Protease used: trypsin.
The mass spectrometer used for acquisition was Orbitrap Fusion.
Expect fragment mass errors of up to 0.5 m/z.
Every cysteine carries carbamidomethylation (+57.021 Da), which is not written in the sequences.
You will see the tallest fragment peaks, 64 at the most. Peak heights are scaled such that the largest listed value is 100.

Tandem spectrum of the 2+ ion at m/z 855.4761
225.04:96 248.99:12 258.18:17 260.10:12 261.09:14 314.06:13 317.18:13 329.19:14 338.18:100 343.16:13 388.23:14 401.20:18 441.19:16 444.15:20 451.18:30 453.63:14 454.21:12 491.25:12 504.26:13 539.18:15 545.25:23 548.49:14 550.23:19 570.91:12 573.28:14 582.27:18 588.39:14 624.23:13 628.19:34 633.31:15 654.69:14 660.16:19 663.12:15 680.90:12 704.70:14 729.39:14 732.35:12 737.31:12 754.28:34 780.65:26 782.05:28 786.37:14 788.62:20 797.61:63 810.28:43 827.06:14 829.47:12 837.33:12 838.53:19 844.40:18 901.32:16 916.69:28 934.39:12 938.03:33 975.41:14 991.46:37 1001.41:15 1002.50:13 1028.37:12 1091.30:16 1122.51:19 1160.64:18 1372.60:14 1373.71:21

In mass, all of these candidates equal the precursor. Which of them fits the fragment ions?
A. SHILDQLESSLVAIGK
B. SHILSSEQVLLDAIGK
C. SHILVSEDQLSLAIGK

Option C.

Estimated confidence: 99%
Explained peaks:
* 338.18 = b(3)
* 225.04 = b(2)
* 991.46 = b(9)-H2O
* 451.18 = b(4)
* 1122.51 = b(10)
* 550.23 = b(5)
* 1160.64 = y(11)
* 441.19 = b(8)^2+
* 388.23 = y(4)
* 588.39 = y(6)
* 1372.60 = y(13)
* 317.18 = y(3)
* 829.47 = y(8)